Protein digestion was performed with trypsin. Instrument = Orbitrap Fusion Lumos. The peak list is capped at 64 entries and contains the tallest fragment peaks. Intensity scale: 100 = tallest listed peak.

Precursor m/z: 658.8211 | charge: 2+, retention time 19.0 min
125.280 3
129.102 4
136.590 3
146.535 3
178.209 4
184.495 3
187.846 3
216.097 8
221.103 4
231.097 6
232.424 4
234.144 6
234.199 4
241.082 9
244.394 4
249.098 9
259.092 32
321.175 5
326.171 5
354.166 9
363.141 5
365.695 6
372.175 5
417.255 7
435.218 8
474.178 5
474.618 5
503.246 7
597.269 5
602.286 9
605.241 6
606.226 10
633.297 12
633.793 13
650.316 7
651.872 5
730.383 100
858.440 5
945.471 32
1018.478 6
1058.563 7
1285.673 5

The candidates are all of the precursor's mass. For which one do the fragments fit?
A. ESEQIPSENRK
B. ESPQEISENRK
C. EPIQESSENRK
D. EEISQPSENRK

Answer: D

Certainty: 99%
Peak assignments: y6 at 730.38; b2 at 259.09; y8 at 945.47; b2-H2O at 241.08; b3-H2O at 354.17; internal SQ at 216.10; p-NH3++ at 650.32; y3 at 417.26; y9 at 1058.56; y6++ at 365.70; a2 at 231.10; b3 at 372.18; y7 at 858.44; y1-H2O at 129.10